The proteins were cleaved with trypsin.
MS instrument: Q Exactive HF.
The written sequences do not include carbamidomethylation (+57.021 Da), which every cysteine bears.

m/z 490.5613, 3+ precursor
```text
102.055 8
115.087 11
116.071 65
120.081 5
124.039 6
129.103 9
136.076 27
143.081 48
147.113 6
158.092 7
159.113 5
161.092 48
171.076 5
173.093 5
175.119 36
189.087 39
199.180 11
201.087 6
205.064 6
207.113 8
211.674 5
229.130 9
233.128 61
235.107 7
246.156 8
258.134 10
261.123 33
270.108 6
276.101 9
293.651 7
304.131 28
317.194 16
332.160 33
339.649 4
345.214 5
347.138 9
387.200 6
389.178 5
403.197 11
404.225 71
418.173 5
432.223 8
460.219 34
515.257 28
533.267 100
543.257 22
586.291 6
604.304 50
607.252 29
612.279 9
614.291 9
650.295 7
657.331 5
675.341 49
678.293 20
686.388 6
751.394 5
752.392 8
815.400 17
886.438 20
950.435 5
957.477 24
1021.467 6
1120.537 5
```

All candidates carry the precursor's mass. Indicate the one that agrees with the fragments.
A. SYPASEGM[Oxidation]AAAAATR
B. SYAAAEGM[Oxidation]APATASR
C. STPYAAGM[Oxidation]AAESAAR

Result: C, STPYAAGM[Oxidation]AAESAAR.

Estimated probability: 99%
Peak labels:
102.055,imm(E)
115.087,int(AA-CO)
136.076,imm(Y)
143.081,int(AA)
158.092,y1-NH3+
161.092,a2+
171.076,b2-H2O+
173.093,int(AE-CO)
175.119,y1+
189.087,b2+
201.087,int(AE)
205.064,int(GM[Oxidation])
207.113,int(YA-CO)
229.130,y2-NH3+
233.128,int(PY-CO)
235.107,int(YA)
246.156,y2+
258.134,y5-H2O++
261.123,int(PY)
276.101,int(AGM[Oxidation])
293.651,y6-H2O++
317.194,y3+
332.160,int(PYA)
347.138,int(AAGM[Oxidation])
387.200,y4-NH3+
403.197,int(PYAA)
404.225,y4+
460.219,int(PYAAG)
515.257,y5-H2O+
533.267,y5+
586.291,y6-H2O+
604.304,y6+
607.252,int(PYAAGM[Oxidation])
657.331,y7-H2O+
675.341,y7+
815.400,y9-CH4SO+
886.438,y10-CH4SO+
950.435,y10+
957.477,y11-CH4SO+
1021.467,y11+
1120.537,y12-CH4SO+